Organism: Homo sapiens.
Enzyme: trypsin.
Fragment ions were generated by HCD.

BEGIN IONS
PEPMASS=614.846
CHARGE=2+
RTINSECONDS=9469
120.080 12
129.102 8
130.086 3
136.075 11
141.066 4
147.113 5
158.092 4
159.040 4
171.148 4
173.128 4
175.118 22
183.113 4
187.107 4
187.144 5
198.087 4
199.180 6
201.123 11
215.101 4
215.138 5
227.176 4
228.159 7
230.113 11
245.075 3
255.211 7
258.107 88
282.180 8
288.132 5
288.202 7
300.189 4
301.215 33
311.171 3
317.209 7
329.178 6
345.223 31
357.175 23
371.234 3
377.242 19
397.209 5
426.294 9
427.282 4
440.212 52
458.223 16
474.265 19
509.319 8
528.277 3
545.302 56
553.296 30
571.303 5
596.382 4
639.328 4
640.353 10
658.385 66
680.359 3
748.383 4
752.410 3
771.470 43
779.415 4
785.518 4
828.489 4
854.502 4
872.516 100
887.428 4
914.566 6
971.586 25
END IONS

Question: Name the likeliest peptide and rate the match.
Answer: [Carbamyl]-DVVTLLAEGLR, probability 99%

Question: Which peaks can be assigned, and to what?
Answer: 175.118 [y1]; 288.202 [y2]; 345.223 [y3]; 474.265 [y4]; 545.302 [y5]; 658.385 [y6]; 771.470 [y7]; 872.516 [y8]; 971.586 [y9]; 159.040 [b1]; 258.107 [b2]; 357.175 [b3]; 458.223 [b4]; 571.303 [b5]; 158.092 [y1-NH3]; 528.277 [y5-NH3]; 854.502 [y8-H2O]; 440.212 [b4-H2O]; 553.296 [b5-H2O]; 230.113 [a2]; 329.178 [a3]; 173.128 [internal VT-CO]; 183.113 [internal VT-H2O]; 187.144 [internal TL-CO]; 199.180 [internal LL-CO]; 201.123 [internal VT]; 215.138 [internal TL]; 227.176 [internal LL]; 282.180 [internal VVT-H2O]; 300.189 [internal VVT]

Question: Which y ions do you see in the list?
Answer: y1, y2, y3, y4, y5, y6, y7, y8 and y9.

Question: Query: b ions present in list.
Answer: b1, b2, b3, b4 and b5.

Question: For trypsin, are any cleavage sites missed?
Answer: No.

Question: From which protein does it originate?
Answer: Branched-chain alpha-ketoacid dehydrogenase kinase (BCKDK, O14874), residues 164 to 174.